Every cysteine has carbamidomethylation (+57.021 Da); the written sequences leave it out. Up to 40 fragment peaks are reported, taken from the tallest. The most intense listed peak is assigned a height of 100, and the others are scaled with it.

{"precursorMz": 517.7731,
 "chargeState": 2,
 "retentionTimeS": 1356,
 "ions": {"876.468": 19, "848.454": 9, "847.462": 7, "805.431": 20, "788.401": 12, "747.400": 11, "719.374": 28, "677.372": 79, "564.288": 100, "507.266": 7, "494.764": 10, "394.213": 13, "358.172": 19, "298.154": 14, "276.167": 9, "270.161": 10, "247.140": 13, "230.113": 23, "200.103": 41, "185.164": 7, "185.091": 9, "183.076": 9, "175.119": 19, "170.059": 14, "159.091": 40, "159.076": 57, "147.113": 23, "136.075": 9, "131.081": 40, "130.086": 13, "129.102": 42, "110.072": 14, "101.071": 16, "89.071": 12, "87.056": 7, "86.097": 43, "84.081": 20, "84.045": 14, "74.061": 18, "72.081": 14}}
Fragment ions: {"175.119": "y1", "507.266": "y4", "564.288": "y5", "677.372": "y6", "805.431": "y7", "876.468": "y8", "159.076": "b2", "230.113": "b3", "358.172": "b4", "788.401": "y7-NH3", "131.081": "a2", "200.103": "int AQ", "84.045": "imm Q-NH3", "86.097": "imm L/I", "87.056": "imm N", "101.071": "imm Q"}
Candidates: {"SAAQIGNAFR": "99%"}
Theoretical neutral mass: 1033.5305 Da; Precursor mass error: +1.1 ppm; Share of listed intensity explained: 58%; Cleavages seen: 6 of 9; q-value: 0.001; Source protein: Glycine--tRNA ligase (NEZAVI_LOCUS5821, A0A9P0H530); Specificity: one end was not made by the enzyme

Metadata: Material from Nezara viridula was analysed. The sample: material: salivary glands; sex and stage: mature female; extract: soluble protein extract, trypsin digest. The protease here was trypsin. Analysis was carried out on Q Exactive Plus.